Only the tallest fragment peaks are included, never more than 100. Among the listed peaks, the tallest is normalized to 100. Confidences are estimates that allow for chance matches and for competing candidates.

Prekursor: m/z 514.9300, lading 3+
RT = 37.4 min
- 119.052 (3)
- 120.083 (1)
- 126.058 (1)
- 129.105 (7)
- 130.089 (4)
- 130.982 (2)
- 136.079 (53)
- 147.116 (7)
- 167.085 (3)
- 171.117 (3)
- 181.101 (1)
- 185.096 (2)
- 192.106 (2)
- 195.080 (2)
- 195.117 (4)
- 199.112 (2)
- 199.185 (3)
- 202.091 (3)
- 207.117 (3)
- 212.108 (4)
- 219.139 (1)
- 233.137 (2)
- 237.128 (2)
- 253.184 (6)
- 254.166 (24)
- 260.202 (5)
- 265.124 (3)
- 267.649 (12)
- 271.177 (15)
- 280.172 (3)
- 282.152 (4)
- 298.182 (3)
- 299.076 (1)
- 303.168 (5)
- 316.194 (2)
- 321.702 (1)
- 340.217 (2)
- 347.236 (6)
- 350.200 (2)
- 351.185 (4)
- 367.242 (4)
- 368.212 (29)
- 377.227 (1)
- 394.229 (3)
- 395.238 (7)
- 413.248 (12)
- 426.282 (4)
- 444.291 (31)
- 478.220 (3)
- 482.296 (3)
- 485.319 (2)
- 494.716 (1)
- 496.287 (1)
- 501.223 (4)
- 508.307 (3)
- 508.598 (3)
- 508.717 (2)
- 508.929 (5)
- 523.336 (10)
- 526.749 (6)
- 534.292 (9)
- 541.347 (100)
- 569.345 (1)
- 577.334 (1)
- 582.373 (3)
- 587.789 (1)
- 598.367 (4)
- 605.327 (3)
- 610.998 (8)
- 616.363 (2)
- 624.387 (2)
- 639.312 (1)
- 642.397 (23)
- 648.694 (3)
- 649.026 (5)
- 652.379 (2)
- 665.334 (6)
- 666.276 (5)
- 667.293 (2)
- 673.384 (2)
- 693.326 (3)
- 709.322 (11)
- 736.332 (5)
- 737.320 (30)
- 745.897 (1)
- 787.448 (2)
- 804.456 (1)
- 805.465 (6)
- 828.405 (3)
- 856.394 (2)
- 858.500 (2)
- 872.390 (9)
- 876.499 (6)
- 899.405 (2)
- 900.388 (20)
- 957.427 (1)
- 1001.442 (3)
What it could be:
  (ac)-RPNPC(cam)AYTPPSLK (60%)
Neutral mass: 1541.768 Da
Annotated peaks: 260.202: y2 | 508.929: precursor-18^3 | 667.293: b5 | 787.448: y7-18 | 876.499: y8

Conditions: The sample was obtained from Homo sapiens. Proteins were subjected to digestion with trypsin. Fragmentation type: HCD.